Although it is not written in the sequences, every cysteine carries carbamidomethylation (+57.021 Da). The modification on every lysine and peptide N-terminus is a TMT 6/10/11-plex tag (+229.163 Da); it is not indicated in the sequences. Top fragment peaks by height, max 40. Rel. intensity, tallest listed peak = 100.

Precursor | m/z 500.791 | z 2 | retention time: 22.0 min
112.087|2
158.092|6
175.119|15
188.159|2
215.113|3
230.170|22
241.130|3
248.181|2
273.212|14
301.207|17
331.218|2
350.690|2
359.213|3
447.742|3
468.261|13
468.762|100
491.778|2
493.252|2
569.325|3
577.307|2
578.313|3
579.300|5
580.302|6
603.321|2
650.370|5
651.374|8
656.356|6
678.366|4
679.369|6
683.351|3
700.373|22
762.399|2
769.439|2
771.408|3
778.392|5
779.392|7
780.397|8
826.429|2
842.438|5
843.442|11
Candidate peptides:
  APGGGSLGR - 99%
Modifications: only the fixed ones | Explained intensity: 36% | Cleavages seen: 6 of 8 | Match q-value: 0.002 | Source protein: Large subunit GTPase 1 homolog (Lsg1, Q3UM18) | Protein's organism: Mus musculus | Measured neutral mass: 999.567 Da
Interpreted peaks: whole tag at 230.170; y8 at 700.373; b1 at 301.207; y1 at 175.119; a1 at 273.212; b6 at 656.356; y1-NH3 at 158.092; y8-NH3 at 683.351; b5 at 569.325; y2-NH3 at 215.113; y7 at 603.321; imm(R-NH3) at 112.087; b7 at 769.439; y8 2+ at 350.690

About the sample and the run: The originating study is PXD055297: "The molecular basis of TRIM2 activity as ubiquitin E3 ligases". The study covers Homo sapiens and Mus musculus. Conditions of this sample: method: TMT isobaric labelling, high pH reversed-phase fractionation, nanoLC-MS/MS DDA; fraction: fraction 7. The proteins underwent trypsin digestion. Method used for fragmentation: HCD.